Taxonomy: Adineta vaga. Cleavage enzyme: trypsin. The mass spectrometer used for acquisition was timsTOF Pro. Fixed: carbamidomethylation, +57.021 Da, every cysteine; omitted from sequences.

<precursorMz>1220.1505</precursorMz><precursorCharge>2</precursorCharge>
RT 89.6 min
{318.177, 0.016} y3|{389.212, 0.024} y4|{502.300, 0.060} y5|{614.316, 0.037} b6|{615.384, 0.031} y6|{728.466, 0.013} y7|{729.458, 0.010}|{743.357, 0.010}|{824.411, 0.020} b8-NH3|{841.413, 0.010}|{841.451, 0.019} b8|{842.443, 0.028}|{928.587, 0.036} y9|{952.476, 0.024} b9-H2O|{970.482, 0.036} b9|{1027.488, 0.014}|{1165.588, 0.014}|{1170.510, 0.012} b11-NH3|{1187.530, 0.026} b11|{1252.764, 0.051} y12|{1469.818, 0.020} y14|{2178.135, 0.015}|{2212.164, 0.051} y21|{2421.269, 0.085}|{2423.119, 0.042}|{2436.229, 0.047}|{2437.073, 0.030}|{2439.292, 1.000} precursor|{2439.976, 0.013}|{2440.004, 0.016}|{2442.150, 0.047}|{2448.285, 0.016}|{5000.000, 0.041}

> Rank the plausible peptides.
LNSGLENLEGCPNLSLLILAGNK
Estimated confidence: 99%

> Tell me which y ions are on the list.
y3, y4, y5, y6, y7, y9, y12, y14 and y21.

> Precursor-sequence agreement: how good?
The expected m/z is 1220.1492, making the error +1.0 ppm.